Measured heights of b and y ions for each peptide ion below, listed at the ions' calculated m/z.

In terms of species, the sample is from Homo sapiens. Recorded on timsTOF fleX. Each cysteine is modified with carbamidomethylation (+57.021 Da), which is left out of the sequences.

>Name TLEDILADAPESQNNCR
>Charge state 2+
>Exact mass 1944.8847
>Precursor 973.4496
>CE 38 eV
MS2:
572.293  1000 b5; 685.377  291 b6; 691.294  304 y5; 756.414  924 b7
778.326  861 y6; 871.441  810 b8; 942.478  949 b9; 1004.421  823 y8
1075.458  304 y9; 1190.485  772 y10; 1261.523  709 y11; 1374.607  114 y12

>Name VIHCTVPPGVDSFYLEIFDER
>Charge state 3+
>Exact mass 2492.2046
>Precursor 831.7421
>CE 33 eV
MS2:
304.162  743 y2; 419.188  1000 y3; 452.739  395 b8(2+); 530.784  404 b10(2+)
566.257  633 y4; 611.297  202 b5; 631.814  532 b12(2+); 659.819  633 y10(2+)
679.341  532 y5; 705.348  771 b13(2+); 710.365  651 b6; 786.879  542 b14(2+)
807.418  468 b7; 808.384  707 y6; 843.421  605 b15(2+); 843.904  853 y14(2+)
892.430  917 y15(2+); 904.471  275 b8; 907.943  514 b16(2+); 921.468  697 y7
961.492  523 b9; 964.485  413 b17(2+); 1060.561  183 b10; 1084.531  514 y8
1141.033  83 y19(2+); 1231.599  293 y9; 1262.620  404 b12; 1409.688  542 b13

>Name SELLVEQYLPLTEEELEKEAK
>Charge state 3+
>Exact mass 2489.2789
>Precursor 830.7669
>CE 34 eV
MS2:
217.082  125 b2; 330.166  281 b3; 443.250  191 b4; 475.287  188 y4
488.253  281 y8(2+); 542.318  194 b5; 603.298  31 y10(2+); 604.330  160 y5
659.840  153 y11(2+); 671.361  236 b6; 708.367  392 y12(2+); 717.414  76 y6
764.909  333 y13(2+); 799.420  333 b7; 846.441  507 y14(2+); 846.457  372 y7
910.470  354 y15(2+); 962.483  69 b8; 974.991  1000 y16(2+); 975.499  472 y8
1024.525  899 y17(2+); 1075.567  76 b9; 1081.067  500 y18(2+); 1137.075  177 b19(2+)
1137.609  170 y19(2+); 1172.594  125 b20(2+); 1172.620  104 b10; 1318.674  94 y11
1415.726  87 y12; 1528.810  188 y13

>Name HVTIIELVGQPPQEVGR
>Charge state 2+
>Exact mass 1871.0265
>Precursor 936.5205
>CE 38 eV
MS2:
564.350  1000 b5; 782.416  779 y7; 806.477  545 b7; 905.545  286 b8
910.474  493 y8; 962.567  390 b9; 967.496  364 y9; 1066.564  299 y10
1090.625  584 b10; 1308.691  169 y12